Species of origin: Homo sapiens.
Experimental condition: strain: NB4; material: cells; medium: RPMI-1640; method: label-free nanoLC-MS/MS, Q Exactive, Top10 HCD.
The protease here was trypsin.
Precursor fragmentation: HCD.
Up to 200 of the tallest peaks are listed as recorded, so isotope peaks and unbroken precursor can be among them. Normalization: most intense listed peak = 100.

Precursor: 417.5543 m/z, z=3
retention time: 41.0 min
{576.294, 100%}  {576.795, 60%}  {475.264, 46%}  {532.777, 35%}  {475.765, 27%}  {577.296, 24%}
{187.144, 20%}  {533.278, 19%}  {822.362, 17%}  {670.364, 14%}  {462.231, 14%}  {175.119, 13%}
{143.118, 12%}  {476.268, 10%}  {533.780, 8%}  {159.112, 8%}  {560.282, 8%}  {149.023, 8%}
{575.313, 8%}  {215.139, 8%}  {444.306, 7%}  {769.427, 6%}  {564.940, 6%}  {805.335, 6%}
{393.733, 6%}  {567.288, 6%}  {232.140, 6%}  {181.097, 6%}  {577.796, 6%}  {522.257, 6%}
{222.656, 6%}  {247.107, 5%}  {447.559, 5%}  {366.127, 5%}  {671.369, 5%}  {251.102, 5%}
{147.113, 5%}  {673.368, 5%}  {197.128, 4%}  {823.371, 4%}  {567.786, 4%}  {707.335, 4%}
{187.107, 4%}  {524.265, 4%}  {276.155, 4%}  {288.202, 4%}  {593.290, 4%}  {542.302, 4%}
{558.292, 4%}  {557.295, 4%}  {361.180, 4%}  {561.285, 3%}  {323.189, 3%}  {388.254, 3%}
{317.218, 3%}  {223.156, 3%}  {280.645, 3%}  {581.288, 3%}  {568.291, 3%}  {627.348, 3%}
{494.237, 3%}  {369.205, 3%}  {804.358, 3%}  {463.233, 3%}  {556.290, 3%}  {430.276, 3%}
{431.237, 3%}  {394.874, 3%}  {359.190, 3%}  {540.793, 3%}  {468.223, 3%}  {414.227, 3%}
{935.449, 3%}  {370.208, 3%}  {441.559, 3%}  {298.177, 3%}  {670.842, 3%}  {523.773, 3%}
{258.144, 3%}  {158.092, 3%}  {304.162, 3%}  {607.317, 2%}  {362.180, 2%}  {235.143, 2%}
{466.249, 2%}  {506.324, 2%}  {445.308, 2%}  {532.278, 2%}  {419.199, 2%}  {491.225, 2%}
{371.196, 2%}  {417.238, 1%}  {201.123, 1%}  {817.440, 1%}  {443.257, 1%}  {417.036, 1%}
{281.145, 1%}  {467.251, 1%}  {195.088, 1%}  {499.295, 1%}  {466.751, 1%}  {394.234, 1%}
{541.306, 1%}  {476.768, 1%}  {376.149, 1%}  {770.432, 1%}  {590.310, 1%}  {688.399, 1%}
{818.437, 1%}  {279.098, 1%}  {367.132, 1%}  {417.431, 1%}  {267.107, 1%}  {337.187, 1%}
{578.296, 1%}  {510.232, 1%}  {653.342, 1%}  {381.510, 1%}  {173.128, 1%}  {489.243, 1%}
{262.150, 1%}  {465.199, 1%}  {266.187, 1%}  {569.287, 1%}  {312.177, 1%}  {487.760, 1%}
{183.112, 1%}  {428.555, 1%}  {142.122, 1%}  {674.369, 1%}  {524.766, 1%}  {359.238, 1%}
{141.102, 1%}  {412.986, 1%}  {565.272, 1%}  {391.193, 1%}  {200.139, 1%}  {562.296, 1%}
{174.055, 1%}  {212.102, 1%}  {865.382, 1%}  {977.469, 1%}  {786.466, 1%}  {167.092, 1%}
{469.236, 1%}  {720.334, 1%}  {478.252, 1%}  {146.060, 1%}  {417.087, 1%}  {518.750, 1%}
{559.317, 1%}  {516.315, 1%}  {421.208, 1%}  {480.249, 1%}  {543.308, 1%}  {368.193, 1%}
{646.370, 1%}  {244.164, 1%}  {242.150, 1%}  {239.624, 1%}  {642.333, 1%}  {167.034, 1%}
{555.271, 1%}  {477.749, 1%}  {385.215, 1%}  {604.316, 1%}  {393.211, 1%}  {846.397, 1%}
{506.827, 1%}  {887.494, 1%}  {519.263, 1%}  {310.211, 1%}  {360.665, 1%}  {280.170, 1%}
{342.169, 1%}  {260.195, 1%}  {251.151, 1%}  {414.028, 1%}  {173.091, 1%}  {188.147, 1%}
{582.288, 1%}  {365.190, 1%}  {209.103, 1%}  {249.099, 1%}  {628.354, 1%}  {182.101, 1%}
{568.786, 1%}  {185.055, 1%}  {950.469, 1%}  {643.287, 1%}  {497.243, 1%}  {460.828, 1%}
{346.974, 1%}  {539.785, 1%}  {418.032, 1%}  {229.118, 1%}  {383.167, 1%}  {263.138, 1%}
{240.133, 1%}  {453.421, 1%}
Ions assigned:
y1-NH3	158.092
a2	159.112
y1	175.119
b2	187.107
y3^2	222.656
y3^2+i	223.156
internal-YV-CO	235.143
internal-DY-CO	251.102
internal-YV	263.138
internal-DY	279.098
y4^2	280.170
y2	288.202
internal-SDY	366.127
internal-SDY+i	367.132
y6-NH3^2	385.215
y6^2	393.733
y6^2+i	394.234
y3	444.306
y3+i	445.308
b4	465.199
y7^2	475.264
y7^2+i	475.765
y7^2+2i	476.268
y7^2+3i	476.768
y8-H2O^2	523.773
y8-NH3^2	524.265
y8-NH3^2+i	524.766
y8^2	532.777
y8^2+i	533.278
y8^2+2i	533.780
y4-NH3	542.302
y4-NH3+i	543.308
y9-H2O^2	567.288
y9-H2O^2+i	567.786
y9-H2O^2+2i	568.291
y9^2	576.294
y9^2+i	576.795
y9^2+2i	577.296
y9^2+3i	577.796
y5-NH3	670.364
y5-NH3+i	671.369
y6-NH3	769.427
y6-NH3+i	770.432
Top candidate: VSDYVQDRIR [firm, 99%]
Explained intensity: 56% | Protein: tRNA (guanine-N(7)-)-methyltransferase (METTL1, Q9UBP6) | Observed mass: 1249.641 Da | Order taken from the database: V5-Q6